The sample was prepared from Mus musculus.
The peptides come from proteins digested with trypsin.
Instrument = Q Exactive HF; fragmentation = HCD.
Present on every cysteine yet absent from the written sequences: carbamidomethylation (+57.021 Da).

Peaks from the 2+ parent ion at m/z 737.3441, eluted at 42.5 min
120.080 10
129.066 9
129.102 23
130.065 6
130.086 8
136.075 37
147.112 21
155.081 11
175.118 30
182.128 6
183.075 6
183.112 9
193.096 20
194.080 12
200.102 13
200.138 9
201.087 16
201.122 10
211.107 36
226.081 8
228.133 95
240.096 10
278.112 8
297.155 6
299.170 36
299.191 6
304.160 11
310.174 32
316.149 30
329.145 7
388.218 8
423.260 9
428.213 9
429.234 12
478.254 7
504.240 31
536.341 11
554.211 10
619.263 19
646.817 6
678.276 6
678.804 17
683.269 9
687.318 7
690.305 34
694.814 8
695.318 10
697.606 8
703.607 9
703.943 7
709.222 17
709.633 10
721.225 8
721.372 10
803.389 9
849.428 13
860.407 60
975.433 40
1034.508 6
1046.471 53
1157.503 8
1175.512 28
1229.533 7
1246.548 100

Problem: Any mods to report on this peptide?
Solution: No reportable modification.

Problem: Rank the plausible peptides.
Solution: VQAEADGLADAEER (confidence 99%)

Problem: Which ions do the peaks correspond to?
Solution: 175.118 [y1], 183.075 [AE-H2O internal], 200.102 [QA internal], 200.138 [a2], 201.087 [AE internal], 211.107 [b2-NH3], 228.133 [b2], 299.170 [b3], 304.160 [y2], 329.145 [QAE internal], 428.213 [b4], 504.240 [y4], 619.263 [y5], 678.804 [y13-H2O 2+], 690.305 [y6], 803.389 [y7], 860.407 [y8], 975.433 [y9], 1046.471 [y10], 1157.503 [y11-H2O], 1175.512 [y11], 1229.533 [y12-NH3], 1246.548 [y12]

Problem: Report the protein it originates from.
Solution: Myosin-4 (Myh4, Q5SX39), residues 895 to 908.

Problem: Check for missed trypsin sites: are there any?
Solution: There are none.